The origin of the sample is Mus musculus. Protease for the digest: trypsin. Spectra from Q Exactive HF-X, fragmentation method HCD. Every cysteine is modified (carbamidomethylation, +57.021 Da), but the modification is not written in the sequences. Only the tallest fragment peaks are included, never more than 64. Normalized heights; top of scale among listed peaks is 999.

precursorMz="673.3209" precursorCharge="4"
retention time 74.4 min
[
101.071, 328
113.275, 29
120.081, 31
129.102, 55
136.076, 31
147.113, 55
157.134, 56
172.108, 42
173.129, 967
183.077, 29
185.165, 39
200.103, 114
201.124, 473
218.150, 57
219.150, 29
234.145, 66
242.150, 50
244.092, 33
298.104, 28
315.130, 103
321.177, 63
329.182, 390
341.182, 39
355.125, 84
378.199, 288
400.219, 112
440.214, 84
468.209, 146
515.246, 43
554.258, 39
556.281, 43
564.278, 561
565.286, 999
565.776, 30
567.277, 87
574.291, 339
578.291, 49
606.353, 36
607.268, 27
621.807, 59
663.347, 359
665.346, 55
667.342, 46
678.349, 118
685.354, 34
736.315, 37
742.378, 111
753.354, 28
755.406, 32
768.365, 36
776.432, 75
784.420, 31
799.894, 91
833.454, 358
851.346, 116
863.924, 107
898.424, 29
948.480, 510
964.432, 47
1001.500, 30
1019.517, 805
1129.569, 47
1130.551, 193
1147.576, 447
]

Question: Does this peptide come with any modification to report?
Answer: Yes. Modification entry: deamidation on N9.

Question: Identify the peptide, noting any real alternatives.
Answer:
1) LRQLEDERN(deam)SLQDQLDEEMEAK	95%

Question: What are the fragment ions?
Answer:
* 101.07 = immonium Q
* 129.10 = y1-H2O
* 147.11 = y1
* 201.12 = y2-NH3
* 218.15 = y2
* 329.18 = y3-H2O
* 578.29 = b9 2+
* 621.81 = b10 2+
* 678.35 = b11 2+
* 736.32 = y6
* 742.38 = b12 2+
* 755.41 = b6
* 799.89 = b13 2+
* 851.35 = y7
* 863.92 = b14 2+
* 964.43 = y8

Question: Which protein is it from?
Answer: Myosin-11 (Myh11, O08638), residues 1338 to 1359.

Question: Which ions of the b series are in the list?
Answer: b6, b9, b10, b11, b12, b13 and b14.

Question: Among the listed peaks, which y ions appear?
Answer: y1, y2, y6, y7 and y8.

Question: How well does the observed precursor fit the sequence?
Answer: The calculated m/z comes out at 673.3198, for an error of +1.6 ppm.